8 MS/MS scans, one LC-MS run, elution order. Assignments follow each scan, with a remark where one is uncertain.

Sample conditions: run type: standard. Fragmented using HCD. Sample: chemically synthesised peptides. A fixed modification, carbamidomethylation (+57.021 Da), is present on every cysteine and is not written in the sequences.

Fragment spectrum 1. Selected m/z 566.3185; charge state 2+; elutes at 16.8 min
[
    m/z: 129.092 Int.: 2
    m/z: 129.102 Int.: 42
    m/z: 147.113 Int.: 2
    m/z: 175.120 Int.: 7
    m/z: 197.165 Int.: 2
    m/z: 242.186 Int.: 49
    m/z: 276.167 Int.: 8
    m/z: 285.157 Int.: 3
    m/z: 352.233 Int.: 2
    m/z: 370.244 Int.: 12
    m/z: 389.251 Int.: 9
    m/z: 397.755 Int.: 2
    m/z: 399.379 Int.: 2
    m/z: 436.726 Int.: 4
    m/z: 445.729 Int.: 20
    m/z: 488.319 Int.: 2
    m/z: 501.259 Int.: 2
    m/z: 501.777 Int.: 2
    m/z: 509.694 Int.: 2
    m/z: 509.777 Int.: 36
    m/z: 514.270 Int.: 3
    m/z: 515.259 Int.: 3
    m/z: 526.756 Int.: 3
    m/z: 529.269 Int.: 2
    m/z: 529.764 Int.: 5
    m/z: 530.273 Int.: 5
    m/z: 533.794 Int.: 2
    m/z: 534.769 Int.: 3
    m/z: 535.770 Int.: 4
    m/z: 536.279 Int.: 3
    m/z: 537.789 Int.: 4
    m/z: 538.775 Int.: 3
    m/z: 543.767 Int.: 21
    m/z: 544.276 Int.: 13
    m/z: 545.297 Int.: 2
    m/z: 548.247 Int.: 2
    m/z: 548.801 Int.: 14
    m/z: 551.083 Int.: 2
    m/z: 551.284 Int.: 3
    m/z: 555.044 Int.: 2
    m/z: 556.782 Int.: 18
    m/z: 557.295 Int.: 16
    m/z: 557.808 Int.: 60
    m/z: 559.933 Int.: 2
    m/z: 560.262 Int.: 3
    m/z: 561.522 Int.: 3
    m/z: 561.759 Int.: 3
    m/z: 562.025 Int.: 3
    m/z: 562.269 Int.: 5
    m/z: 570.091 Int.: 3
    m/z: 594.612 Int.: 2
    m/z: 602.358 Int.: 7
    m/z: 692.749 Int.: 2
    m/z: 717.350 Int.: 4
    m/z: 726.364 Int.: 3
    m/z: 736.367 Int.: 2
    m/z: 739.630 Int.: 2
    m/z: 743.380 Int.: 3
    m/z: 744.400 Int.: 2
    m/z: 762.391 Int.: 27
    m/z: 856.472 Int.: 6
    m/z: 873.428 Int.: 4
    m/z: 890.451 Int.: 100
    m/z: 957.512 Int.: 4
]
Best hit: LKQCNVITR
Confidence: high
Formula: C47H86N16O14S
Fragment annotation:
175.120	y1
242.186	b2
276.167	y2
352.233	b3-H2O
370.244	b3
389.251	y3
436.726	y7-H2O 2+
445.729	y7 2+
488.319	y4
501.259	y8-NH3 2+
509.777	y8 2+
530.273	b4
557.808	parent-NH3 2+
602.358	y5
726.364	b6-NH3
743.380	b6
762.391	y6
856.472	b7
873.428	y7-NH3
890.451	y7
957.512	b8

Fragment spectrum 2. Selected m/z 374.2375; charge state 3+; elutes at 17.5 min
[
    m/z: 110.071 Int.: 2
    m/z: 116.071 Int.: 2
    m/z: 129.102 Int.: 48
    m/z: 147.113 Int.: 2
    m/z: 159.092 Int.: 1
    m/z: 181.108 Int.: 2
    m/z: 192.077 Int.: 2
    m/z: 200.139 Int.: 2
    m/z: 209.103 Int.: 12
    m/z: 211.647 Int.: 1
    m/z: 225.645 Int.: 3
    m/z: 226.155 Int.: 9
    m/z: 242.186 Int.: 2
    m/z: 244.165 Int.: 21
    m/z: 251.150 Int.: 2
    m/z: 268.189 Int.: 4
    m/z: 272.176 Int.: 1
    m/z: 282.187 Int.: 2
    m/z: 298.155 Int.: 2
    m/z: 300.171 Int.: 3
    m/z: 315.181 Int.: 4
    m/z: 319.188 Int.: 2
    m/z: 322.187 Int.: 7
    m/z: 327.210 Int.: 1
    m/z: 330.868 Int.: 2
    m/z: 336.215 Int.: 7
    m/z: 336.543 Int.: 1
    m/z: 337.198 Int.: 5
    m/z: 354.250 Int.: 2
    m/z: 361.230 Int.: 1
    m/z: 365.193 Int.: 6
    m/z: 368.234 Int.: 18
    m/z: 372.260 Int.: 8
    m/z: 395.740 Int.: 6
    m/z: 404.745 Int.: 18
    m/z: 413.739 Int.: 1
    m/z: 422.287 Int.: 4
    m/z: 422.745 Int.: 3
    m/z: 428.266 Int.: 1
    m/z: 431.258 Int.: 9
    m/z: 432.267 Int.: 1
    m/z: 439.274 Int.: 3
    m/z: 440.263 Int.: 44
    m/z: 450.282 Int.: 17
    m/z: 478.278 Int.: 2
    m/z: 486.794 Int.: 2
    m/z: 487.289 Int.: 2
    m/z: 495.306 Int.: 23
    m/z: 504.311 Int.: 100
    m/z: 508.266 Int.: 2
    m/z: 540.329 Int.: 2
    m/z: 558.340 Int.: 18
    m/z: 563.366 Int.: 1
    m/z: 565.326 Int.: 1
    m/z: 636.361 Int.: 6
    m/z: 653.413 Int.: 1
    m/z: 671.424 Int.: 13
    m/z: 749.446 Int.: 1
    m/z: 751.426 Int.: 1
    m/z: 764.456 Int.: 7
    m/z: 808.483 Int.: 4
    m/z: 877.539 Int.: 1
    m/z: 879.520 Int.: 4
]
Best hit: IKAHLWKPK
Confidence: high
Formula: C55H89N15O10
Fragment annotation:
110.071	immonium H
129.102	y1-H2O
147.113	y1
159.092	immonium W
181.108	internal-AH-CO
200.139	internal-KA
209.103	internal-AH
225.645	b4 2+
226.155	y2-H2O
242.186	b2
244.165	y2
251.150	internal-HL
272.176	internal-LW-CO
282.187	b5 2+
300.171	internal-LW
315.181	internal-WK
322.187	internal-AHL
336.215	y5 2+
336.543	y8 3+
337.198	internal-KAH
354.250	y3-H2O
368.234	parent-H2O 3+
372.260	y3
404.745	y6 2+
422.287	a4
428.266	internal-LWK
432.267	b4-H2O
439.274	b7 2+
440.263	y7 2+
450.282	b4
504.311	y8 2+
508.266	internal-AHLW
540.329	y4-H2O
558.340	y4
563.366	b5
565.326	internal-HLWK
671.424	y5
749.446	b6
808.483	y6
877.539	b7
879.520	y7

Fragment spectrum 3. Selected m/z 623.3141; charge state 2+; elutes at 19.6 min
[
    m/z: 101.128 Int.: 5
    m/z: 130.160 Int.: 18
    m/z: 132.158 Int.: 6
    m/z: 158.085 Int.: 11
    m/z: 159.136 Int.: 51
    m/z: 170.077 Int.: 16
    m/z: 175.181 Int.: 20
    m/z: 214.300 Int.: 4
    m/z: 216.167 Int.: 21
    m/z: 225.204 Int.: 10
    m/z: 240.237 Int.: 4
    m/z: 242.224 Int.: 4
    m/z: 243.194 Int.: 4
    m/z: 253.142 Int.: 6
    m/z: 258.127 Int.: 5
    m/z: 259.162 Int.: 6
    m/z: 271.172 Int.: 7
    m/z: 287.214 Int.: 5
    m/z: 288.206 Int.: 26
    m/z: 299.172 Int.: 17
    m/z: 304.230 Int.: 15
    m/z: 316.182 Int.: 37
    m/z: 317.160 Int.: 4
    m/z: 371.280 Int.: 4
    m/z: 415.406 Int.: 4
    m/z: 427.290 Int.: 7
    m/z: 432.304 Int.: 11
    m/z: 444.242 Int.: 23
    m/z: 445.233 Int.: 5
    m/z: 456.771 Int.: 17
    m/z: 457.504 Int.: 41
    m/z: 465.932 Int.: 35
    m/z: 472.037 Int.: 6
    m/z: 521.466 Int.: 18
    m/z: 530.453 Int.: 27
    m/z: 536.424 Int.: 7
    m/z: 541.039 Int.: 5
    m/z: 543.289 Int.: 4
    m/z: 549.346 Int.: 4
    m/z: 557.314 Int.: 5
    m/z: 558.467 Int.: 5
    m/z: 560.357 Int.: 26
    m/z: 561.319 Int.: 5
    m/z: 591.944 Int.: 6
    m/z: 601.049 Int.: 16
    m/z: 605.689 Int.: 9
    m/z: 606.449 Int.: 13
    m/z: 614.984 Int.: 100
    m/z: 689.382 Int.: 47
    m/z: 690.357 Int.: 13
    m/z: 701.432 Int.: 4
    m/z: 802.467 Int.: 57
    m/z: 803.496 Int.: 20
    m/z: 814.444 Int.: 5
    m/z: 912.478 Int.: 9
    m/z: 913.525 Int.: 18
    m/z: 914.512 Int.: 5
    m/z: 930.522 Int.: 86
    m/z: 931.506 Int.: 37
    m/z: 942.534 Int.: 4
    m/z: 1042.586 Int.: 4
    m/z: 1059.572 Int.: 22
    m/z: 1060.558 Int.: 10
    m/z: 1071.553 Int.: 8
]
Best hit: WEQLEQKER
Confidence: low
Fragment annotation:
543.289	y4-NH3
912.478	y7-H2O

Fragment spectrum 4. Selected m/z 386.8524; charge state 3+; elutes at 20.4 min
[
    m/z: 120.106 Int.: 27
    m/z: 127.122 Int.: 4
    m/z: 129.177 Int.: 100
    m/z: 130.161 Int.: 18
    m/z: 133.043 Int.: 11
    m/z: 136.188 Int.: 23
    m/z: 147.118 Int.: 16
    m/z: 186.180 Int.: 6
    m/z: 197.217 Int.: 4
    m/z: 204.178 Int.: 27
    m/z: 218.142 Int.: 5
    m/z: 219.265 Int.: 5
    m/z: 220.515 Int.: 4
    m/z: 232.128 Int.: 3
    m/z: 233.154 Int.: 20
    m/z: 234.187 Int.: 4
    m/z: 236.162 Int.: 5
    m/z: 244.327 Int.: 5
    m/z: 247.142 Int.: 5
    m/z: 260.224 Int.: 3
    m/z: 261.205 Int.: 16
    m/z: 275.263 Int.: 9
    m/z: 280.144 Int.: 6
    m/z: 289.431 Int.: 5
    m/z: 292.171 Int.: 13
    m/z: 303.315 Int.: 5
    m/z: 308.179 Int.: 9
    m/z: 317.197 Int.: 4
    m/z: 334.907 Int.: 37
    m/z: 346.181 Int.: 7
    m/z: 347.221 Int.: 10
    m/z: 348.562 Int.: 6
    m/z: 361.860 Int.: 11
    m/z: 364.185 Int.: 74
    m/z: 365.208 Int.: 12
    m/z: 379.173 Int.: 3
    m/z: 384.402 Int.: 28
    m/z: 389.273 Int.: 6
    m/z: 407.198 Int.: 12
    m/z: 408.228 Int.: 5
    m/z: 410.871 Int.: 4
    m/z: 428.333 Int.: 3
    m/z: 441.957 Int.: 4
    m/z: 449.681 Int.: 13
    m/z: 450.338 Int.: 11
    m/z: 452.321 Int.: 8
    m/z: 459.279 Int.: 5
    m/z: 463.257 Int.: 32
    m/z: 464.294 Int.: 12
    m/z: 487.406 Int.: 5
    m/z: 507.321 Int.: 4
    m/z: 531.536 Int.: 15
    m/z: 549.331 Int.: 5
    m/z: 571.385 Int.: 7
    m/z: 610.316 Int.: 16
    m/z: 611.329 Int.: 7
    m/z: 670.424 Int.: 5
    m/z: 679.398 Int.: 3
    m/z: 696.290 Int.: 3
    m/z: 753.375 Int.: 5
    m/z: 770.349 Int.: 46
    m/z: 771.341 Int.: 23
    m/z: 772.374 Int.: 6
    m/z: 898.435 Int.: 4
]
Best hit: PYKCFVCGK
Confidence: low
Fragment annotation:
133.043	immonium C(cam)
898.435	y7

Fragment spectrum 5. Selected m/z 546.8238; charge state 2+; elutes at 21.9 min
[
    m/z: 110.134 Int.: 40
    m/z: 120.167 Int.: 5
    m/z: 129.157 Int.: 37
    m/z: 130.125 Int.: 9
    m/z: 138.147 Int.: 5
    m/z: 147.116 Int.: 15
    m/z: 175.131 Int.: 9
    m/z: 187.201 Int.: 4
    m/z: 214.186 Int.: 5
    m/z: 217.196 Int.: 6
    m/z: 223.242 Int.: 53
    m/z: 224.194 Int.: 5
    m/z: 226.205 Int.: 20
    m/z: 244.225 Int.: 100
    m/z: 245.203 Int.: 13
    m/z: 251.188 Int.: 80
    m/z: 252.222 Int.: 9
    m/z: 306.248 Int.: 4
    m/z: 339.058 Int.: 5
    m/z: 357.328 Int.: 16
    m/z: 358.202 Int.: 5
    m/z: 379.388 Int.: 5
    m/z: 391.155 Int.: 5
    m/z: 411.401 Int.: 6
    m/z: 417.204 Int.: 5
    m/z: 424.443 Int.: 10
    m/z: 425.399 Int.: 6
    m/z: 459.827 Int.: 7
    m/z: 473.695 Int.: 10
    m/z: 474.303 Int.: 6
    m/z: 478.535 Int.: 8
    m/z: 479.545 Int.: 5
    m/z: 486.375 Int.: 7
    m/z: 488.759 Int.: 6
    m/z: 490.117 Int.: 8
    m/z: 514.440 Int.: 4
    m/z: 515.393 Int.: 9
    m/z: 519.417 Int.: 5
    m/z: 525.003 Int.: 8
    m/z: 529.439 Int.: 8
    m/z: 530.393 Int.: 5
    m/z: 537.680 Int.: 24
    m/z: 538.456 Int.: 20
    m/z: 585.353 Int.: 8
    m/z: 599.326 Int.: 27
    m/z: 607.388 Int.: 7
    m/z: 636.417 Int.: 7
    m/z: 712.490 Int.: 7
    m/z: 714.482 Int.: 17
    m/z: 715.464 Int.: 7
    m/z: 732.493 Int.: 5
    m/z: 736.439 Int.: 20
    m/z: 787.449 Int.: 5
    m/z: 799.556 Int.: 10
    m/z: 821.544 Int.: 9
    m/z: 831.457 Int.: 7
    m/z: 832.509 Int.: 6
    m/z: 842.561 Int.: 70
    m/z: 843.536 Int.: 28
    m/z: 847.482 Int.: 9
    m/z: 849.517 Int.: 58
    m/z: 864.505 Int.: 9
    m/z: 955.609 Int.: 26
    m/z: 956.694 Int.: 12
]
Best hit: HLKEVELPK
Confidence: low
Fragment annotation:
585.353	y5
831.457	b7-H2O

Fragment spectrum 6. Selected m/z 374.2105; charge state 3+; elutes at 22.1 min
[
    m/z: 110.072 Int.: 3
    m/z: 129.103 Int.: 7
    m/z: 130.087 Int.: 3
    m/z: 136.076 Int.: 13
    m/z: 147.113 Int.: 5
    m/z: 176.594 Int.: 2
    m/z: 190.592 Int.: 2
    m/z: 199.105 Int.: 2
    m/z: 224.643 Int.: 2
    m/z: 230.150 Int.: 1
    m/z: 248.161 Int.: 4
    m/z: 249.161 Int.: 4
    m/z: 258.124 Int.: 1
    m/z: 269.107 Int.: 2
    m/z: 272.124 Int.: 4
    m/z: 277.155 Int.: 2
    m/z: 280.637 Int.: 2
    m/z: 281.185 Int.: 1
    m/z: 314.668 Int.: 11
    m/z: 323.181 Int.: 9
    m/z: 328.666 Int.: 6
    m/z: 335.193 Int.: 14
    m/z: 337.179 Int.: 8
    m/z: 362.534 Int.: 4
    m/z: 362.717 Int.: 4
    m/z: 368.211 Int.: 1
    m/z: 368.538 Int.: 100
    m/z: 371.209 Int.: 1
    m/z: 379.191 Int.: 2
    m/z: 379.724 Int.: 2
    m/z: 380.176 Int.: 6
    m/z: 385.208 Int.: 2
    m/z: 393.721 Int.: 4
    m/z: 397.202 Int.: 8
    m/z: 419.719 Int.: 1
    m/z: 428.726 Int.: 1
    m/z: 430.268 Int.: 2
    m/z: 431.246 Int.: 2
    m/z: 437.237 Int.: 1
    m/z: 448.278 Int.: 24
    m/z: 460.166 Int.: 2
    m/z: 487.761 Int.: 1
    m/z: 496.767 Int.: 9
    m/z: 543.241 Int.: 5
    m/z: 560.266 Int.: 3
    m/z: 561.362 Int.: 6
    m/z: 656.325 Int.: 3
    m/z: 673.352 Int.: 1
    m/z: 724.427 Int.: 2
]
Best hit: KMHYLLSTK
Confidence: high
Formula: C51H85N13O13S
Fragment annotation:
110.072	immonium H
129.103	y1-H2O
130.087	y1-NH3
136.076	immonium Y
147.113	y1
190.592	b3-NH3 2+
199.105	b3 2+
224.643	y4 2+
230.150	y2-H2O
248.161	y2
249.161	internal-YL-CO
269.107	internal-MH
272.124	b4-NH3 2+
277.155	internal-YL
280.637	b4 2+
281.185	y5 2+
328.666	b5-NH3 2+
335.193	y3
337.179	b5 2+
362.717	y6 2+
368.211	parent-H2O 3+
368.538	parent-NH3 3+
379.191	b3-H2O
380.176	b3-NH3
385.208	b6-NH3 2+
393.721	b6 2+
397.202	b3
428.726	b7-NH3 2+
430.268	y4-H2O
431.246	y7 2+
437.237	b7 2+
448.278	y4
487.761	b8 2+
496.767	y8 2+
543.241	b4-NH3
560.266	b4
561.362	y5
656.325	b5-NH3
673.352	b5
724.427	y6

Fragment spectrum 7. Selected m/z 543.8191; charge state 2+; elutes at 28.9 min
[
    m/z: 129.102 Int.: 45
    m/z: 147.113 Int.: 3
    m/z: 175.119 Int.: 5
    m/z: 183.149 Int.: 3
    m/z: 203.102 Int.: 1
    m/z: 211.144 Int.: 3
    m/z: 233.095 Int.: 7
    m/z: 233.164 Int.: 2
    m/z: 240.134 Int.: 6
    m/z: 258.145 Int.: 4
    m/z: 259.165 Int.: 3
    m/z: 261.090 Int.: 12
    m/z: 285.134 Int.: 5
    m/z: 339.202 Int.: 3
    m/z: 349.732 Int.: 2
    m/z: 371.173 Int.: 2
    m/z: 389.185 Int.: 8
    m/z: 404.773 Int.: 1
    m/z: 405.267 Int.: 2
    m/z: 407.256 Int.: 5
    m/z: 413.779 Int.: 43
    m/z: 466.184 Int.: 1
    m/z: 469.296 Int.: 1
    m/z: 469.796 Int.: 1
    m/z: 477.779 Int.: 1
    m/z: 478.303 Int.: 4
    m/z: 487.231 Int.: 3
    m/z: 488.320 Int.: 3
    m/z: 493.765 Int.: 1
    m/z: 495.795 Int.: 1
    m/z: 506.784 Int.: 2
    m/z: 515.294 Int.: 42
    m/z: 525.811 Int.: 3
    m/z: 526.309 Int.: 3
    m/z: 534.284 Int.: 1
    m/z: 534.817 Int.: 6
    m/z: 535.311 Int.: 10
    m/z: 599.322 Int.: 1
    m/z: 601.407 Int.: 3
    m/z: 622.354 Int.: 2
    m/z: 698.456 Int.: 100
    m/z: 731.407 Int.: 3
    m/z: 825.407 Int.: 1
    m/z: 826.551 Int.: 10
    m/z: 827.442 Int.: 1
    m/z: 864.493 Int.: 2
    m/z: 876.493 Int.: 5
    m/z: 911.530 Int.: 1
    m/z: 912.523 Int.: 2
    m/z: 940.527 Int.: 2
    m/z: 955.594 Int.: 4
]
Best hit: MEKPLTVLR
Confidence: high
Formula: C48H87N13O13S
Fragment annotation:
175.119	y1
183.149	internal-PL-CO
211.144	internal-PL
233.095	a2
240.134	internal-EK-H2O
258.145	internal-EK
261.090	b2
349.732	y6 2+
371.173	b3-H2O
389.185	b3
404.773	y7-H2O 2+
405.267	y7-NH3 2+
413.779	y7 2+
469.296	y8-H2O 2+
469.796	y8-H2O 2+ M+1
478.303	y8 2+
488.320	y4
534.817	parent-H2O 2+
535.311	parent-NH3 2+
599.322	b5
601.407	y5
698.456	y6
826.551	y7
912.523	b8
955.594	y8

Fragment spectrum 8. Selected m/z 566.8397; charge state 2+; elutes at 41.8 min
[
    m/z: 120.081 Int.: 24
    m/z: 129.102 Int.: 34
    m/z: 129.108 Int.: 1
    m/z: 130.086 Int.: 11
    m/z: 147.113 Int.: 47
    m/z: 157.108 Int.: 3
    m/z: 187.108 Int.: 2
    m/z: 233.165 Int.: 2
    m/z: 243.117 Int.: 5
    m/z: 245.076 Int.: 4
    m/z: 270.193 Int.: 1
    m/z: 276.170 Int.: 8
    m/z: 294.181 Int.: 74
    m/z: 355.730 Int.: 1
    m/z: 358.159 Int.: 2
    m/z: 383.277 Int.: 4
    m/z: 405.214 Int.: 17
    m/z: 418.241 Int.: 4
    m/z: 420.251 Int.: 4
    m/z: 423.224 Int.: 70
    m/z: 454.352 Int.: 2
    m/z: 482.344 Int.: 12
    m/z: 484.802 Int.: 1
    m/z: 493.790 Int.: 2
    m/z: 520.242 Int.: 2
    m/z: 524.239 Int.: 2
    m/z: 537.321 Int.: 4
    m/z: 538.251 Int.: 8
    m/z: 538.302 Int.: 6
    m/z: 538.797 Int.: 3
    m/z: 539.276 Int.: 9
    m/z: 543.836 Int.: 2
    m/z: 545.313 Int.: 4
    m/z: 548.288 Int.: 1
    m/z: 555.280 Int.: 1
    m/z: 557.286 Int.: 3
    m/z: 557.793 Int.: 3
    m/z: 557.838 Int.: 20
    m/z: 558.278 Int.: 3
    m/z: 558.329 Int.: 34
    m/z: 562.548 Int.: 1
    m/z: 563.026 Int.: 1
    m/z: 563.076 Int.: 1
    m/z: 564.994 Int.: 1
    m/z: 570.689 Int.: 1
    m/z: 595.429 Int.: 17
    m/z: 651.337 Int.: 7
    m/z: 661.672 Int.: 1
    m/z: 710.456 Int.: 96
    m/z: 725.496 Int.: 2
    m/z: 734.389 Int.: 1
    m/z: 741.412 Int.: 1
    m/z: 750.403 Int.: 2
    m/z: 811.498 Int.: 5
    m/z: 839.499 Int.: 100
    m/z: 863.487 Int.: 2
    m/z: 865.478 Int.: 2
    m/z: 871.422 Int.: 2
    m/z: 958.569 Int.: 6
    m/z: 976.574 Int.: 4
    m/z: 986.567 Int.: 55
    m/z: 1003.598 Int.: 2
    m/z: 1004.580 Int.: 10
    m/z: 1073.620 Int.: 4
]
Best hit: RLLVLDEFK
Confidence: high
Formula: C53H89N13O14
Fragment annotation:
120.081	immonium F
129.102	y1-H2O
130.086	y1-NH3
147.113	y1
233.165	b4-NH3 2+
245.076	internal-DE
270.193	b2
276.170	y2-H2O
294.181	y2
355.730	b6 2+
358.159	internal-LDE
383.277	b3
405.214	y3-H2O
420.251	b7 2+
423.224	y3
454.352	a4
482.344	b4
493.790	b8 2+
520.242	y4-H2O
538.251	y4
557.838	parent-H2O 2+
558.329	parent-NH3 2+
595.429	b5
651.337	y5
710.456	b6
750.403	y6
839.499	b7
863.487	y7
958.569	y8-H2O
976.574	y8
986.567	b8